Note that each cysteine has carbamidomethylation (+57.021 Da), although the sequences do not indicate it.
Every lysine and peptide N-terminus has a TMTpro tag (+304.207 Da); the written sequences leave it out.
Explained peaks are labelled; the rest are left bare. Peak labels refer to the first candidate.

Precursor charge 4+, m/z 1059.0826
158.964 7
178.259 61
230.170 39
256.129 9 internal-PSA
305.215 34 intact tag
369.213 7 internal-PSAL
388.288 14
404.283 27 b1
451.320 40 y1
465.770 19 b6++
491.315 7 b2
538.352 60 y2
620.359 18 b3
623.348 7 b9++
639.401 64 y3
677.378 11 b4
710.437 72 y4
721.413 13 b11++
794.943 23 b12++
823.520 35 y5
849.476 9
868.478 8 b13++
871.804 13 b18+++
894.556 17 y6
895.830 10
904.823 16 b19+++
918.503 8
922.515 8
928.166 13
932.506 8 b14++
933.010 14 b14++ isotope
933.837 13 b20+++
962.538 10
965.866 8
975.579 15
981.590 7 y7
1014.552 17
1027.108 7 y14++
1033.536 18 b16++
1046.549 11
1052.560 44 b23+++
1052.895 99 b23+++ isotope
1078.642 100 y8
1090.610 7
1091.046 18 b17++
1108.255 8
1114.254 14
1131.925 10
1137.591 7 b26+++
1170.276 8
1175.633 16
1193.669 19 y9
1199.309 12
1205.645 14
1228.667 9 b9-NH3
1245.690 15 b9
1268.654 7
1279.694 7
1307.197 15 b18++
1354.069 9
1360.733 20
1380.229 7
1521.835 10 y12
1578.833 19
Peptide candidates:
1. VSEGPRPFAPVFFQSDDKVSLQDPSALATSK, probability 99%
Mass error: +1.7 ppm
Bonds covered: 24 of 30
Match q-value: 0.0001
Protein match: Microtubule-associated protein 2 (Map2, P20357)
Location: 332-362
Measured neutral mass: 4232.301 Da
Residues the ladder does not order: P5-R6, P7-A9, P10-V11, S15-D16, L21-Q22

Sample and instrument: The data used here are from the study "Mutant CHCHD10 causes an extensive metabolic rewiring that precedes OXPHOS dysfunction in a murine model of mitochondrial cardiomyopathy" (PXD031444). Material from Mus musculus was analysed. The proteins were cleaved with trypsin. MS2 spectra: HCD, acquired on Orbitrap Fusion Lumos.